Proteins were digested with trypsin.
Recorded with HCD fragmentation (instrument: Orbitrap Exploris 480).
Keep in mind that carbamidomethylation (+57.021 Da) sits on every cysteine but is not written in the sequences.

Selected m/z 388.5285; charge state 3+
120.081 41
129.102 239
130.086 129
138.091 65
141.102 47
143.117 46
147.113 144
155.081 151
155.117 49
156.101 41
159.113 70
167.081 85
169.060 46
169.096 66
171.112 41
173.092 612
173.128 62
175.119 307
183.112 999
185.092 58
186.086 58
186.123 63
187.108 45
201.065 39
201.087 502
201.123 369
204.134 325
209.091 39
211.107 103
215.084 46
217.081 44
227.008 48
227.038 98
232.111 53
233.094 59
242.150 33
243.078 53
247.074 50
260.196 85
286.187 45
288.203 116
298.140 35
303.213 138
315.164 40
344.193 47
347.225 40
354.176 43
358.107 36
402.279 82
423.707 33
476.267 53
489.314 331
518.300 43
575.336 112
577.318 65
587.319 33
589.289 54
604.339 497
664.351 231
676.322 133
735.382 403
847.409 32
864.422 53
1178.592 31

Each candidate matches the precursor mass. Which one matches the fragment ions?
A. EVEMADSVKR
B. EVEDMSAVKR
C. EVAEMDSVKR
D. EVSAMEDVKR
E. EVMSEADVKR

C
For the b and y ions, the match counts are 5 for A, 3 for B, 7 for C, 3 for D and 3 for E.

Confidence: 0.99
Annotation:
- 175.119: y1
- 201.123: a2
- 211.107: b2-H2O
- 286.187: y2-NH3
- 303.213: y2
- 402.279: y3
- 423.707: y7-H2O++
- 489.314: y4
- 587.319: y5-NH3
- 604.339: y5
- 735.382: y6
- 864.422: y7